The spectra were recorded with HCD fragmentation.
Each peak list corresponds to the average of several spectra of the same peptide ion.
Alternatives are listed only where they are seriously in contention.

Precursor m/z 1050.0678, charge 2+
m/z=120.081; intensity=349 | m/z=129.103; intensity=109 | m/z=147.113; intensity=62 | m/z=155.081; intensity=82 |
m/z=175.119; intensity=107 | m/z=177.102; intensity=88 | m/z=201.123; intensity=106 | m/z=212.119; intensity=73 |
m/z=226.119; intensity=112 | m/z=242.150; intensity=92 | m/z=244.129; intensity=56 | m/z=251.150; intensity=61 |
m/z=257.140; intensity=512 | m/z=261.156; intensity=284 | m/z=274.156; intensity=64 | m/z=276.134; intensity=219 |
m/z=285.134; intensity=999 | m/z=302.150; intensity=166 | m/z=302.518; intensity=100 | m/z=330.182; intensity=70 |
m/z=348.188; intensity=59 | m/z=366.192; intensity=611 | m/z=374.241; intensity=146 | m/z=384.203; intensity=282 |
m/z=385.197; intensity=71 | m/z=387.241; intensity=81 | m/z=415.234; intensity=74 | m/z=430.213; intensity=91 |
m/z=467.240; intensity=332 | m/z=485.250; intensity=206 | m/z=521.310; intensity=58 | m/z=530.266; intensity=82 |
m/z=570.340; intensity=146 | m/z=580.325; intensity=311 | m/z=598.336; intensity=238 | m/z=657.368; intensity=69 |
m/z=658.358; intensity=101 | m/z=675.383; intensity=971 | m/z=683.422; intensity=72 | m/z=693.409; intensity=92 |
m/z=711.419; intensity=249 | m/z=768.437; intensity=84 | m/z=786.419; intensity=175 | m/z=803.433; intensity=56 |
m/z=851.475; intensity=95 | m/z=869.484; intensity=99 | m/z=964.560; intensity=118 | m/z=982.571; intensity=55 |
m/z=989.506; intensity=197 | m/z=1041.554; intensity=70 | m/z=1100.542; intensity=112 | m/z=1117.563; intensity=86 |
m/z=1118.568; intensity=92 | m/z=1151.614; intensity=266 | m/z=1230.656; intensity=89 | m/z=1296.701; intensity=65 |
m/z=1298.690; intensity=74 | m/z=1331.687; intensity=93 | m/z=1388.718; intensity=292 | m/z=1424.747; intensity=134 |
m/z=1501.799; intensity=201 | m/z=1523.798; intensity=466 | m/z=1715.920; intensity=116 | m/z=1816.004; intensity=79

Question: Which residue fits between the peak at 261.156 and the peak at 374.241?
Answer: Taking the difference yields 113.085, in agreement with leucine or isoleucine (L/I), residue mass 113.084.

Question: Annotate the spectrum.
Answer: 147.113 is y1 +K; 261.156 is y2 +N; 374.241 is y3 +I; 521.310 is y4 +F; 675.383 is y6 +PG; 803.433 is y7 +Q; 989.506 is y9 +GE; 1117.563 is y10 +Q; 1230.656 is y11 +I; 1331.687 is y12 +T; 1388.718 is y13 +G; 1501.799 is y14 +L; 1715.920 is y16 +TI; 285.134 is b2 +HF; 384.203 is b3 +V; 485.250 is b4 +T; 598.336 is b5 +I; 711.419 is b6 +L; 768.437 is b7 +G; 869.484 is b8 +T; 982.571 is b9 +I; 1296.701 is b12 +QGE; 1424.747 is b13 +Q; 129.103 is y1-H2O; 244.129 is y2-NH3; 658.358 is y6-NH3; 786.419 is y7-NH3; 1100.542 is y10-NH3; 366.192 is b3-H2O; 467.240 is b4-H2O; 580.325 is b5-H2O; 693.409 is b6-H2O; 851.475 is b8-H2O; 964.560 is b9-H2O; 257.140 is a2; 570.340 is a5; 683.422 is a6; 1041.554 is precursor-NH3++; 155.081 is int. PG; 201.123 is int. VT; 226.119 is int. QP; 242.150 is int. IQ; 302.150 is int. PGF; 330.182 is int. FVT-H2O; 348.188 is int. FVT; 415.234 is int. PGFI; 430.213 is int. QPGF; 120.081 is F immonium; 1118.568 is y10 13C

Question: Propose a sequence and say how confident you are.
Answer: {"HFVTILGTIQGEQPGFINK": "99%"}